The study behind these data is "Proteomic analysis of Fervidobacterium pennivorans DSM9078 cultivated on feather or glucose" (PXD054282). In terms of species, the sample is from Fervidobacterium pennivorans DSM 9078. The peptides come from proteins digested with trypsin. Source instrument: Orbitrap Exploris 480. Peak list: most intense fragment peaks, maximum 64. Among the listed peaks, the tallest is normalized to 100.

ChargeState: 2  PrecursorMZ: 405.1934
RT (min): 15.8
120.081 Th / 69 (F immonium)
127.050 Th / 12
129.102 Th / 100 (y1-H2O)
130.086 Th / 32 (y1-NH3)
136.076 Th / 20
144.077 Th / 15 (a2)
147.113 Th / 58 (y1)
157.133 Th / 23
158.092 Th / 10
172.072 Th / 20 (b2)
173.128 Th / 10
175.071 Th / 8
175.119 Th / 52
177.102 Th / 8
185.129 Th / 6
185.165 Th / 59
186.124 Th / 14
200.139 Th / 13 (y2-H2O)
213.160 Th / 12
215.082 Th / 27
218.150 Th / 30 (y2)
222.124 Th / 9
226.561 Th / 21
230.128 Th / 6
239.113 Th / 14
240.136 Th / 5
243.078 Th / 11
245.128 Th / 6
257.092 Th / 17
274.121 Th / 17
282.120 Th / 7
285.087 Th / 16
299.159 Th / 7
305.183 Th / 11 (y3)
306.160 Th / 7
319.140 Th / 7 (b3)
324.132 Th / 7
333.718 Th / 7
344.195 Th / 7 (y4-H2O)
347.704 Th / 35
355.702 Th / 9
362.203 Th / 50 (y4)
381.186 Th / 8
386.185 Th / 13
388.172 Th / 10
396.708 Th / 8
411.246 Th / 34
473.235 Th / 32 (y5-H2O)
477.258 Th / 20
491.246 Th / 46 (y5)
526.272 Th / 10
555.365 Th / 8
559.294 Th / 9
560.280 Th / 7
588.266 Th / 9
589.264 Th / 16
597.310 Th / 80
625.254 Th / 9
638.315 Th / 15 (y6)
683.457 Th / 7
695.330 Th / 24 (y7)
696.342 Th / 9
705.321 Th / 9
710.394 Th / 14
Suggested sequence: NGFEGSAK [near certain]
Modifications: none; Monoisotopic mass: 808.3715 Da; Cleavages seen: 7 of 7; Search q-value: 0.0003; Protein's organism: Fervidobacterium pennivorans; Measured neutral mass: 808.372 Da